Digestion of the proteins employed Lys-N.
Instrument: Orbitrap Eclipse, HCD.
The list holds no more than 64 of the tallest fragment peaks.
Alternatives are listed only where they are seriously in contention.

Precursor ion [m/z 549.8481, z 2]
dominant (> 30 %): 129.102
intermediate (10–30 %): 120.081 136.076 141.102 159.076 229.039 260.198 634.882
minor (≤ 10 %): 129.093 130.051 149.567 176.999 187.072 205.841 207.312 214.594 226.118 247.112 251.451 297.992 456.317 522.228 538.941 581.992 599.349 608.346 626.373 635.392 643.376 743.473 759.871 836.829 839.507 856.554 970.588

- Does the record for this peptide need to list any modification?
  No, none.

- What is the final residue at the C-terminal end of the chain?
  It is leucine or isoleucine (L/I).

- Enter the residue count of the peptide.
  10 residues in total.

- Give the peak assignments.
  260.198 = y2 | 839.507 = b8 | 643.376 = b6 | 743.473 = y7 | 970.588 = y9 | 456.317 = y4 | 856.554 = y8 | 226.118 = b2-NH3

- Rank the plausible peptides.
  #1 KNIVSTPVKI (prob. 0.99)

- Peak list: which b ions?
  b6 and b8.

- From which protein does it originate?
  Hydroxymethylglutaryl-CoA lyase, mitochondrial (HMGCL, P35914), residues 48 to 57.

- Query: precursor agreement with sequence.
  Calculated m/z: 549.8477; error: +0.7 ppm.